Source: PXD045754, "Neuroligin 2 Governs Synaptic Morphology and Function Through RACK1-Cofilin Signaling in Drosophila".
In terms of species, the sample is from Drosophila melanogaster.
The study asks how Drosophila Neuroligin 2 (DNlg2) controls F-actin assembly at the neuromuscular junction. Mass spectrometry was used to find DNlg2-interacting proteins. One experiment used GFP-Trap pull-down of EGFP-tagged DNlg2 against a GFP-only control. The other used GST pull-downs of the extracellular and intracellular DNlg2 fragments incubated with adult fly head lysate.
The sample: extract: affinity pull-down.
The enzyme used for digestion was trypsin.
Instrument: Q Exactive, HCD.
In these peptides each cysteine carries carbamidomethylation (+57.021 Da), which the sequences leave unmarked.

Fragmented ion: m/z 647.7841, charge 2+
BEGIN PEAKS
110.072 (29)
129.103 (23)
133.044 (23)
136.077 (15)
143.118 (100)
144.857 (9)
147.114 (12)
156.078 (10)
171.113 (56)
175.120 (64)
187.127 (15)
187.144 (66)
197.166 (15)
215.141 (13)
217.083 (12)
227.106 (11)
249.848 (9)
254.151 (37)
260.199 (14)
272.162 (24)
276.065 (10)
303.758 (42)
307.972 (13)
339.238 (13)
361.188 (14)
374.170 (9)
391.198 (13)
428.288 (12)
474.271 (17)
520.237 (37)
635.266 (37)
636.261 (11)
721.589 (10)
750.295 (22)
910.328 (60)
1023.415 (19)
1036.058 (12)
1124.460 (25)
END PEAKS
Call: AVTLCDDESER (very strong, 99%)
Mods: only the fixed ones
Calculated monoisotopic mass: 1293.5507 Da
Mass error: +2.3 ppm
Backbone bonds with an ion: 8 of 10
Observed mass: 1293.554 Da
Ion assignments: y1 175.120; y3 391.198; y4 520.237; y5 635.266; y6 750.295; y7 910.328; y8 1023.415; y9 1124.460; b2 171.113; b3 272.162; y3-NH3 374.170; b3-H2O 254.151; a2 143.118; int. TL-CO 187.144; int. TL 215.141; int. ES 217.083; int. CD 276.065; imm C(cam) 133.044